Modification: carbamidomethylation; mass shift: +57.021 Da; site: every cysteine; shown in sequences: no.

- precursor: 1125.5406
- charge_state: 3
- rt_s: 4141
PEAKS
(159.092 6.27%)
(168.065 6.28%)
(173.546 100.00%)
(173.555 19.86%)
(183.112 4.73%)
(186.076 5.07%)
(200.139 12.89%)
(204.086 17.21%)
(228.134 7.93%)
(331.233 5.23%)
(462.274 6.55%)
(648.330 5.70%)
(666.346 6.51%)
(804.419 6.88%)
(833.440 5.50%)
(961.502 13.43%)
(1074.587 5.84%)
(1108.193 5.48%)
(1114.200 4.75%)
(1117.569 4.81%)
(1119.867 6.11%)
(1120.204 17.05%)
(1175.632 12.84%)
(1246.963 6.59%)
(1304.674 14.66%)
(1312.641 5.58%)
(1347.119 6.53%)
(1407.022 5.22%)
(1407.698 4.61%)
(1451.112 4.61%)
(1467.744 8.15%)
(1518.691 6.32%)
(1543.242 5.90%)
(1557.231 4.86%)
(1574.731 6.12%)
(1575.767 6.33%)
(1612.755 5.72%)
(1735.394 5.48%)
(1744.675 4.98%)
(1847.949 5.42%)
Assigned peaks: y3+ +ALK (331.233), y4+ +M (462.274), y7+ +EEL (833.440), y8+ +Q (961.502), y9+ +L (1074.587), y10+ +T (1175.632), y11+ +E (1304.674), y12+ +Y (1467.744), b2+ +QV (228.134), b6-NH3+ (666.346), a2+ (200.139), precursor-NH3+++ (1119.867), precursor-NH3+++ isotope (1120.204)
Putative peptide: QVLDNLTM(ox)EKSDLEM(ox)QYETLQEELMALK (confidence 0.90)
Modified residues: oxidation on M8 and oxidation on M15 | Monoisotopic mass: 3373.5979 Da | Matched intensity: 31% | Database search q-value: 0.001 | Organism: Homo sapiens

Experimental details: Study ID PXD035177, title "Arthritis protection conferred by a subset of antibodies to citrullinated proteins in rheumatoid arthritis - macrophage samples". The sample derives from Mus musculus. The digest was prepared with trypsin. For these measurements the instrument was Orbitrap Fusion Lumos and fragmentation was done by HCD.